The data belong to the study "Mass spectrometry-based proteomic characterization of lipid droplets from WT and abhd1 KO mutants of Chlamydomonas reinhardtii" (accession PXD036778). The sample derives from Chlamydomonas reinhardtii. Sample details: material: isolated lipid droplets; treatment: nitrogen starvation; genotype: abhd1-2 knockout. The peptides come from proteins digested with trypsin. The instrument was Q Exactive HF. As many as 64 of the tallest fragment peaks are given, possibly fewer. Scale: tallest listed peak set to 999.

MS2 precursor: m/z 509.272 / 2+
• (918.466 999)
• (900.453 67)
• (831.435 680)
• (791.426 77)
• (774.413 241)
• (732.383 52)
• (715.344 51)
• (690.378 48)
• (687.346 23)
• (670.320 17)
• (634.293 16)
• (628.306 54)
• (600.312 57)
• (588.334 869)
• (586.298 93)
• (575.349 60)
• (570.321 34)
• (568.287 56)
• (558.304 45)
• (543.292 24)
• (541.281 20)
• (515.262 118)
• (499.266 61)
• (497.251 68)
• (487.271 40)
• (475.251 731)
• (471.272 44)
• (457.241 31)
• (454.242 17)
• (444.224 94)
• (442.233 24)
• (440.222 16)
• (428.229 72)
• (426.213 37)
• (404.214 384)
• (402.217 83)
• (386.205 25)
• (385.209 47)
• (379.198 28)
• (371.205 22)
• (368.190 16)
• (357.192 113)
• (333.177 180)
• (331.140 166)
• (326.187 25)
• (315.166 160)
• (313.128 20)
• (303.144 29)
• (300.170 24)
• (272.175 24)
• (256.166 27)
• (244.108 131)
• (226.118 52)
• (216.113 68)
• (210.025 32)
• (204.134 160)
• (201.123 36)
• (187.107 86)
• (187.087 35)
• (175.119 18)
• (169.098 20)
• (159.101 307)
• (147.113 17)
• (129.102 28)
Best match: VSGWLAAEGK
P(correct): 99%
Elemental formula: C46H72N12O14
Bond coverage: 9 of 9
Protein: Uncharacterized protein (CHLRE_09g398700v5, A0A2K3DCZ6)
Organism: Chlamydomonas reinhardtii
Fragment annotation:
m/z 918.466: y9
m/z 588.334: y6
m/z 475.251: y5
m/z 831.435: y8
m/z 404.214: y4
m/z 774.413: y7
m/z 333.177: y3
m/z 331.140: int. SGW
m/z 315.166: y3-H2O
m/z 204.134: y2
m/z 244.108: int. GW
m/z 357.192: int. GWL
m/z 444.224: int. SGWL
m/z 187.107: b2
m/z 428.229: int. GWLA
m/z 216.113: int. GW-CO
m/z 900.453: y9-H2O
m/z 226.118: b3-H2O
m/z 385.209: int. LAAE
m/z 570.321: y6-H2O
m/z 457.241: y5-H2O
m/z 129.102: y1-H2O
m/z 379.198: y7-NH3 2+
m/z 256.166: int. LAA
m/z 386.205: y4-H2O
m/z 272.175: int. WL-CO
m/z 300.170: int. WL
m/z 543.292: b5
m/z 371.205: int. WLA
m/z 313.128: int. SGW-H2O
m/z 169.098: b2-H2O
m/z 147.113: y1